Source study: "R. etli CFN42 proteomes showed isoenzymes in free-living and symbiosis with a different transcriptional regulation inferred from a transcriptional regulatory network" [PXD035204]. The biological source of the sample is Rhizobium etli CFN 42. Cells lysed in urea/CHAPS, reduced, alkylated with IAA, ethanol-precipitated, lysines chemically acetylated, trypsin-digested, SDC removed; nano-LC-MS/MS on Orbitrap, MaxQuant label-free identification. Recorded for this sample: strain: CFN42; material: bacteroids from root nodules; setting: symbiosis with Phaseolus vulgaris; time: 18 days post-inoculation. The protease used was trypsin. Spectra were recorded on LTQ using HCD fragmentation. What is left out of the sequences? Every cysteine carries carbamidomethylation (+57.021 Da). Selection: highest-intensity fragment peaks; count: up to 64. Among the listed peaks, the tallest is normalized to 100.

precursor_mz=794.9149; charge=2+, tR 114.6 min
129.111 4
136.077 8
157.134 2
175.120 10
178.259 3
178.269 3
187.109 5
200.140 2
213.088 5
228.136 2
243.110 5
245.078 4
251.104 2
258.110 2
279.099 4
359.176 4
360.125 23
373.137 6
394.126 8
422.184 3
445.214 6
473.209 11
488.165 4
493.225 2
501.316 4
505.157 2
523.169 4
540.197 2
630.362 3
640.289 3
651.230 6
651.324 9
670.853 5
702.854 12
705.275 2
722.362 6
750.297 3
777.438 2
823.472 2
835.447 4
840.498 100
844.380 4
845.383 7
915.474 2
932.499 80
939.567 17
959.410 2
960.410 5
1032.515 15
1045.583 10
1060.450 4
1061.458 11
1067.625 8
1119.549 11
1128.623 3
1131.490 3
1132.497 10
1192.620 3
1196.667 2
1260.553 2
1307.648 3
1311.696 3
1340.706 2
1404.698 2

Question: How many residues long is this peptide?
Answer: Residues: 14.

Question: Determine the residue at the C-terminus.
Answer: R = arginine.

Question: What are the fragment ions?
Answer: 136.077 imm(Y); 157.134 a2+; 175.120 y1+; 360.125 internal-PDM(+15.99); 473.209 internal-PDM(+15.99)L; 651.324 y5+; 670.853 y12-CH4SO++; 702.854 y12++; 722.362 y6+; 835.447 y7+; 915.474 y8-NH3+; 932.499 y8+; 1045.583 y9+; 1128.623 y10-CH4SO+; 1192.620 y10+; 1307.648 y11+; 1340.706 y12-CH4SO+; 1404.698 y12+

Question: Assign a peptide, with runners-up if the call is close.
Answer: LAPDM(+15.99)LPLAGQYQR, 99%
Looks chimeric with: YDDEQVPIEQVVR (2+, m/z 795.40): 279.099 b2+; 394.126 b3+; 501.316 y4+; 523.169 b4+; 630.362 y5+; 651.230 b5+; 750.297 b6+; 840.498 y7+; 939.567 y8+; 1067.625 y9+; 1196.667 y10+; 1311.696 y11+